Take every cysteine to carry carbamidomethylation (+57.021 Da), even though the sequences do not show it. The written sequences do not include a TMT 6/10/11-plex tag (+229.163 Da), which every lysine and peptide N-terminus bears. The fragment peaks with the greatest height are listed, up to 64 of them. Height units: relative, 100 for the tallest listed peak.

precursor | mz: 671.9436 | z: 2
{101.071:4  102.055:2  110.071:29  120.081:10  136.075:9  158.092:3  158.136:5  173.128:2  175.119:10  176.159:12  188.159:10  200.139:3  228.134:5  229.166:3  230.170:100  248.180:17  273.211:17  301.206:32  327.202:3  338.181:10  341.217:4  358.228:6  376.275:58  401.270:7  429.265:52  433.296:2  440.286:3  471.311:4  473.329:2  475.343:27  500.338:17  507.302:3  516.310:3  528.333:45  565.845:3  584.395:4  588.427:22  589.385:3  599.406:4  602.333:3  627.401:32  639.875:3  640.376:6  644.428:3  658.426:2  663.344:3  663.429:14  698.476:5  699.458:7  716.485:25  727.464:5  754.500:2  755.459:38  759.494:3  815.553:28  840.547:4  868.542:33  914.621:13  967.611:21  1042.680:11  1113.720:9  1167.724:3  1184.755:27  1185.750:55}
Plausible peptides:
1) AQVVQLVK (confidence 99%)
Molecular formula: C56[13C]8H113N13[15N]2O15
Calculated monoisotopic mass: 1341.8750 Da
Precursor mass error: -1.7 ppm
Share of listed intensity explained: 70%
Backbone bonds with an ion: 7 of 7
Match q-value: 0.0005
From protein: Phospholipid-transporting ATPase (NEMVEDRAFT_v1g115237, A7SEC6)
Protein positions: 771-778
Protein's organism: Nematostella vectensis
Order taken from the database: none
Fragment matches:
101.071 → Imm-Q
200.139 → int QV-28
228.134 → int QV
230.170 → tag ion
273.211 → a1
301.206 → b1
327.202 → int QVV
341.217 → int VQL
376.275 → y1
401.270 → a2
429.265 → b2
440.286 → int VVQL
475.343 → y2
500.338 → a3
528.333 → b3
588.427 → y3
599.406 → a4
627.401 → b4
663.429 → parent-17(2+)
698.476 → y4-18
699.458 → y4-17
716.485 → y4
727.464 → a5
755.459 → b5
815.553 → y5
840.547 → a6
868.542 → b6
914.621 → y6
967.611 → b7
1042.680 → y7

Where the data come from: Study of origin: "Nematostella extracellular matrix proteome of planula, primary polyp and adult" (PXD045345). Source organism: Nematostella vectensis. Sample details: material: decellularized mesoglea (extracellular matrix). The digesting enzyme was trypsin. The data come from Q Exactive.